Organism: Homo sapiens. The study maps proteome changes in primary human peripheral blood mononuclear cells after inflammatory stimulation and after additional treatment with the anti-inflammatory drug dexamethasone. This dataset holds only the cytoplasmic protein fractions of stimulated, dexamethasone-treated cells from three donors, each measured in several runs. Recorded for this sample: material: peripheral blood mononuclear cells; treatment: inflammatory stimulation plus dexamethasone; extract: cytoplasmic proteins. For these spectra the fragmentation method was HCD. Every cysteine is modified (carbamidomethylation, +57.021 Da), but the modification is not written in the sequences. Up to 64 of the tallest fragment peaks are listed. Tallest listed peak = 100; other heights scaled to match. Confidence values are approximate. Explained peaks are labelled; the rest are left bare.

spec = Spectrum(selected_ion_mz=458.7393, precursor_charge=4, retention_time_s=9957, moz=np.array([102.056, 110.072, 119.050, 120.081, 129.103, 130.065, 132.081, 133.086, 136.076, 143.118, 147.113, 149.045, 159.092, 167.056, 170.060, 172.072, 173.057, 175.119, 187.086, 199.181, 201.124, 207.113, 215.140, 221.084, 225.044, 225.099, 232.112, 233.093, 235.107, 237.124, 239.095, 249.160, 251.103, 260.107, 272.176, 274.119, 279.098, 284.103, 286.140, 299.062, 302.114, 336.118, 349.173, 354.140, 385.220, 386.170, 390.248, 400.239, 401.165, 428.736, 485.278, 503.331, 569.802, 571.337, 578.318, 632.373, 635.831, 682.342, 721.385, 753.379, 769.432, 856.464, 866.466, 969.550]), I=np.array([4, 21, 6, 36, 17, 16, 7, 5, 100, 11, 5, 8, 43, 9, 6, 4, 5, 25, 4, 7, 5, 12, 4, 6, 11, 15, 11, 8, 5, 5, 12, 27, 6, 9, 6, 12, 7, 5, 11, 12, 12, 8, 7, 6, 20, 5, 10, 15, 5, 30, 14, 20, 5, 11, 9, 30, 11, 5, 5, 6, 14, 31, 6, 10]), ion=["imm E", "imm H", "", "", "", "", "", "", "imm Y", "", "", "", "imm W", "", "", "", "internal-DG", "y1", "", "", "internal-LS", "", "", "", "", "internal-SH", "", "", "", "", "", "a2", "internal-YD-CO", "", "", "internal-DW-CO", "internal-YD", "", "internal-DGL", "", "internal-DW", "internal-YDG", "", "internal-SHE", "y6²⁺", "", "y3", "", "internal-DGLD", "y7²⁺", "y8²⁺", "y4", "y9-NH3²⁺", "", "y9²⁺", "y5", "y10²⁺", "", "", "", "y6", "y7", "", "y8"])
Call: LYDGLDWLSHELSKR
ID confidence: very strong, 99%
Mods: none
Elemental formula: C83H126N22O25
Precursor mass error: +0.9 ppm
Bond coverage: 9 of 14
Measured neutral mass: 1830.928 Da
Residues the ladder does not order: L1-L5, S13-K14